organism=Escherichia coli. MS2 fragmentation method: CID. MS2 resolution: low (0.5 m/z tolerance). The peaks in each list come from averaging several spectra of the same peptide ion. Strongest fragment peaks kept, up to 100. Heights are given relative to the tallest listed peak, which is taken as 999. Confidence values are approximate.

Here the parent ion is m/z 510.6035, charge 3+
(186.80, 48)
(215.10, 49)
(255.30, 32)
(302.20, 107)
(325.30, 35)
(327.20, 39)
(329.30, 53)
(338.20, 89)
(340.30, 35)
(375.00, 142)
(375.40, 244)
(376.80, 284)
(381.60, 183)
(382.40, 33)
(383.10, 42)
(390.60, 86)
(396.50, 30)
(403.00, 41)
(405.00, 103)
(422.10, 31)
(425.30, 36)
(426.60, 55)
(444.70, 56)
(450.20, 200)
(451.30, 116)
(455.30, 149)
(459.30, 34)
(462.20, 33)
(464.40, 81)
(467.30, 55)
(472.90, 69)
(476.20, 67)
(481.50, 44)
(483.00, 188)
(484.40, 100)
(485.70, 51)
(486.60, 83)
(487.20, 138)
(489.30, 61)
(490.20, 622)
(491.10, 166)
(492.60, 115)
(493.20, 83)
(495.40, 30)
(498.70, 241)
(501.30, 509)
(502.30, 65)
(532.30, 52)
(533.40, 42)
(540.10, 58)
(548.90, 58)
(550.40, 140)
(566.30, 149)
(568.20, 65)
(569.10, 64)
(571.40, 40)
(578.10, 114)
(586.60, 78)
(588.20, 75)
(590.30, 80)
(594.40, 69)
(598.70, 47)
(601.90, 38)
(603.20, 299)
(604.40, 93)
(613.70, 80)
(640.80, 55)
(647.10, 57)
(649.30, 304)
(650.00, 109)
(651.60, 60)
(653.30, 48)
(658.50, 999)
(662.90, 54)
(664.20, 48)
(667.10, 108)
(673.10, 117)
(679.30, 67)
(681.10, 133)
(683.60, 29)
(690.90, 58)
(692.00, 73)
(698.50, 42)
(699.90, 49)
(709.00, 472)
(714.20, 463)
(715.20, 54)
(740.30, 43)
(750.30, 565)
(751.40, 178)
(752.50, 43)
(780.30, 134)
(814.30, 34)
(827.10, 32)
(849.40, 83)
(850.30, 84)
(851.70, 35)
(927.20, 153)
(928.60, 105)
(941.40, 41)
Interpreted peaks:
- y_4, 375.00
- y_5, 490.20
- y_6, 603.20
- y_6^2+, 302.20
- y_7, 750.30
- y_8, 849.40
- y_10^2+, 550.40
- y_12^2+, 658.50
- y_13^2+, 709.00
- b_2, 215.10
- b_5, 568.20
- b_6, 681.10
- b_7, 780.30
- b_7^2+, 390.60
- b_8, 927.20
- b_8^2+, 464.40
- b_10^2+, 578.10
- y_12-18^2+, 649.30
- b_7-18^2+, 381.60
- b_8-18^2+, 455.30
- y_5 M+1, 491.10
- y_7 M+1, 751.40
ID: LTESHIVFIDGNGK [0.99]
Formula: C68H108N18O22 | Explained intensity: 45% | Protein: L-fuculose phosphate aldolase (fucA, P0AB87) | Protein positions: 50-63